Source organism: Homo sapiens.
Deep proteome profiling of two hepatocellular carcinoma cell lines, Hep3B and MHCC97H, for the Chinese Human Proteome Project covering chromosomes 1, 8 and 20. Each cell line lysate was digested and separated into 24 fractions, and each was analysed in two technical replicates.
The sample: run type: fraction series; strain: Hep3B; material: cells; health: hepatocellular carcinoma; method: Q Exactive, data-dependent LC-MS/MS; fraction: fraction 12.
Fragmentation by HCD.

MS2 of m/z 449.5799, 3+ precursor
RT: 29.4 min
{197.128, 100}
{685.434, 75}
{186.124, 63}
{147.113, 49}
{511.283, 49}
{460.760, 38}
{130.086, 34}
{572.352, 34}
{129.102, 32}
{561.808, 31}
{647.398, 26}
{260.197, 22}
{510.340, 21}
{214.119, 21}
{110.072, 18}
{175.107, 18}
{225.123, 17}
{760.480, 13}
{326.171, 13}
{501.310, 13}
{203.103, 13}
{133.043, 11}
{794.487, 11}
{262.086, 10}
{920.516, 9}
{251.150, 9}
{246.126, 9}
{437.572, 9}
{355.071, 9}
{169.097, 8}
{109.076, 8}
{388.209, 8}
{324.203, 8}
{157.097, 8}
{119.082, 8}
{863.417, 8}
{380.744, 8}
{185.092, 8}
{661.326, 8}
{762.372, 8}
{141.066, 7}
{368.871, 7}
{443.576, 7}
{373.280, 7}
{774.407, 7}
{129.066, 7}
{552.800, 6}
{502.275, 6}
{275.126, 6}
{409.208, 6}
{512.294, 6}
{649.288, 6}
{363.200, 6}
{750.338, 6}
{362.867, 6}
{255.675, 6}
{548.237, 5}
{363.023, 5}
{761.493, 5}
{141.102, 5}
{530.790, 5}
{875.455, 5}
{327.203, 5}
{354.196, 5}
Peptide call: [Gln->pyro-Glu]-QLTTC[Carbamidomethyl]IHHIIK
Reliability: very high, 99%
Not ruled out: none in contention
Modifications: cyclisation to pyroglutamate on the N-terminus and carbamidomethylation on C5
Theoretical neutral mass: 1345.7176 Da
Precursor error: +0.2 ppm
Matched intensity: 61%
Backbone bonds with an ion: 9 of 10
Residues the ladder does not order: Q1-L2
Peak labels: 147.113 is y(1) | 260.197 is y(2) | 373.280 is y(3) | 510.340 is y(4) | 255.675 is y(4)(2+) | 647.398 is y(5) | 324.203 is y(5)(2+) | 760.480 is y(6) | 380.744 is y(6)(2+) | 920.516 is y(7) | 460.760 is y(7)(2+) | 511.283 is y(8)(2+) | 561.808 is y(9)(2+) | 225.123 is b(2) | 326.171 is b(3) | 129.102 is y(1)-H2O | 130.086 is y(1)-NH3 | 502.275 is y(8)-H2O(2+) | 552.800 is y(9)-H2O(2+) | 409.208 is b(4)-H2O | 197.128 is a(2) | 443.576 is precursor-H2O(3+) | 175.107 is internal TT-CO | 185.092 is internal TT-H2O | 203.103 is internal TT | 251.150 is internal IH | 262.086 is internal TC[Carbamidomethyl] | 275.126 is internal HH | 388.209 is internal IHH | 548.237 is internal C[Carbamidomethyl]IHH | 110.072 is imm. H | 133.043 is imm. C(cam)